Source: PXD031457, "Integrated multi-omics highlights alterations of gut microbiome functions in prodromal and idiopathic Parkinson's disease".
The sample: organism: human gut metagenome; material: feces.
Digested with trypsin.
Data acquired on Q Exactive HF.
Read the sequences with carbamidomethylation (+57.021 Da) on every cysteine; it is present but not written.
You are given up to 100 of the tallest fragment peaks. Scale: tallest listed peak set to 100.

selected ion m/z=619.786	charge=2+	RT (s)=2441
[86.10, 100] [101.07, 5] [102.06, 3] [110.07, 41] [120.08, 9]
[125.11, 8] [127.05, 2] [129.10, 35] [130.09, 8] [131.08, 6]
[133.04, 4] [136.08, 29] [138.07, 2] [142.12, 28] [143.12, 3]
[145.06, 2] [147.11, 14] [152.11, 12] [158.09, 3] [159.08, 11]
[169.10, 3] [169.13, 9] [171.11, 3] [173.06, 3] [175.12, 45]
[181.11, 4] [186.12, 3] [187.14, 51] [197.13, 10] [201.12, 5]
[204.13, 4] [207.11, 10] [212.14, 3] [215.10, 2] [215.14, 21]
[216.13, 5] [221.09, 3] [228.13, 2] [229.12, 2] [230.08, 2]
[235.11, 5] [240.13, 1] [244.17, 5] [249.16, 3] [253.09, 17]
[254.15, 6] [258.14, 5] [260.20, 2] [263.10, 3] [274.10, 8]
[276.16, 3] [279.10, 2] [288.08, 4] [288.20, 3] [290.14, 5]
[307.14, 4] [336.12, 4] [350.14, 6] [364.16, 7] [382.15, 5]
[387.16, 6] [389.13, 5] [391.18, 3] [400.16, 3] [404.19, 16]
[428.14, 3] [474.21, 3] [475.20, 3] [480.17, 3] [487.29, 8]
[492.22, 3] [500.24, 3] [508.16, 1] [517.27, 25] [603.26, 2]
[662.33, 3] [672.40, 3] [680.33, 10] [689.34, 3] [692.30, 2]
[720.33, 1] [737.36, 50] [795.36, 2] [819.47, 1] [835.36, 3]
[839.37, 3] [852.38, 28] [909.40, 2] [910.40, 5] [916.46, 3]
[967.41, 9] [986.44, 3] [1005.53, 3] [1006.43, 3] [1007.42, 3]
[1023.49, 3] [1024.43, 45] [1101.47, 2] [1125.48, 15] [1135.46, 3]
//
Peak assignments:
y1: 175.12
y2: 290.14
y3: 404.19
y4: 517.27
y5: 680.33
y6: 737.36
y7: 852.38
y8: 967.41
y9: 1024.43
y10: 1125.48
b2: 215.14
y1-NH3: 158.09
y3-NH3: 387.16
y4-NH3: 500.24
y6-NH3: 720.33
y7-NH3: 835.36
b2-H2O: 197.13
b3-H2O: 254.15
a2: 187.14
a3: 244.17
int TG-CO: 131.08
int GD-CO: 145.06
int TG: 159.08
int GD: 173.06
int GY: 221.09
int IN: 228.13
int ND: 230.08
int TGD: 274.10
int GDD: 288.08
int DGY: 336.12
int TGDD: 389.13
immonium L/I: 86.10
immonium Y: 136.08
First choice: LTGDDGYINDR (99%)
Mods: none
Elemental formula: C51H79N15O21
Theoretical neutral mass: 1237.5575 Da
Backbone bonds with an ion: 10 of 10
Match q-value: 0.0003
Order not fixed by the main ion series: none